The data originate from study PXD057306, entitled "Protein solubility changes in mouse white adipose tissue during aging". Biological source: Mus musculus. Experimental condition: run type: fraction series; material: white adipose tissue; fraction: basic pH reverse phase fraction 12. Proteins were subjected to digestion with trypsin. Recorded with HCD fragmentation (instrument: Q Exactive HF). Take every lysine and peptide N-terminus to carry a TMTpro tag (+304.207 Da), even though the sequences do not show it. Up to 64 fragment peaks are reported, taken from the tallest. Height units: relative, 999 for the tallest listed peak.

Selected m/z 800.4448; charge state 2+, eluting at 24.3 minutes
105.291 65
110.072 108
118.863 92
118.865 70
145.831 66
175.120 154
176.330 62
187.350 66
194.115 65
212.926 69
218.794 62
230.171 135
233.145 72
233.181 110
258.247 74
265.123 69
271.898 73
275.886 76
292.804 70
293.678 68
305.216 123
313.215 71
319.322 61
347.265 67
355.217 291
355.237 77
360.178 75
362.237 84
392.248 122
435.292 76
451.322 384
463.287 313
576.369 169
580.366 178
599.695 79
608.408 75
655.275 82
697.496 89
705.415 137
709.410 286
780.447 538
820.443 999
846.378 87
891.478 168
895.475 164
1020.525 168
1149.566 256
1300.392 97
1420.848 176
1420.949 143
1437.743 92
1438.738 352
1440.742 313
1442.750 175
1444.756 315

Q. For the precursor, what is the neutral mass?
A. The value is 1598.875 Da, the product of (m/z − 1.00728) and 2.

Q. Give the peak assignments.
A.
mz,ion
451.322,y1 +K
580.366,y2 +E
709.410,y3 +E
780.447,y4 +A
895.475,y5 +D
392.248,b1 +S
463.287,b2 +A
576.369,b3 +L
705.415,b4 +E
820.443,b5 +D
891.478,b6 +A
1020.525,b7 +E
1149.566,b8 +E
435.292,a2
305.216,whole tag

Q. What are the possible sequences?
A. SALEDAEEK (confidence 0.99)